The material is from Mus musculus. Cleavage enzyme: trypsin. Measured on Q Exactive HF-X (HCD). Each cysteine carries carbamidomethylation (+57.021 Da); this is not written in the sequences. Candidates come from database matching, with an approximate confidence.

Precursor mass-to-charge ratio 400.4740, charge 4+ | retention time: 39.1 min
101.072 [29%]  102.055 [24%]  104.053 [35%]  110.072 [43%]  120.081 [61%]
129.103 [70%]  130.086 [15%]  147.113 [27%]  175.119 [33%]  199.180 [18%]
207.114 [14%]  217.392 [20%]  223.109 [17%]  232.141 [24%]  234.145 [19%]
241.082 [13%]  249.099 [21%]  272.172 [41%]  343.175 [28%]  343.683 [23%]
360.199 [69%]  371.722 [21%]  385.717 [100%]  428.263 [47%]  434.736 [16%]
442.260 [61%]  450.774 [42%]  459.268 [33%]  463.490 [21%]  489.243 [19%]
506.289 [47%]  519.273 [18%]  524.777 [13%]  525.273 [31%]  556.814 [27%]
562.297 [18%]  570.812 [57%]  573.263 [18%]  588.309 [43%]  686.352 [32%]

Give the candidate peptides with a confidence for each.
RRLESQLQEVQGR
Chance of being right: 0.99

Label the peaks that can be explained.
101.072 is Imm-Q, 102.055 is Imm-E, 175.119 is y1, 232.141 is y2, 343.175 is y3-NH3, 360.199 is y3, 385.717 is b6 2+, 442.260 is b7 2+, 459.268 is y4, 506.289 is b8 2+, 562.297 is b9-NH3 2+, 570.812 is b9 2+, 588.309 is y5

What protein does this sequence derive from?
Myosin-14 (Myh14, Q6URW6), residues 1276 to 1288.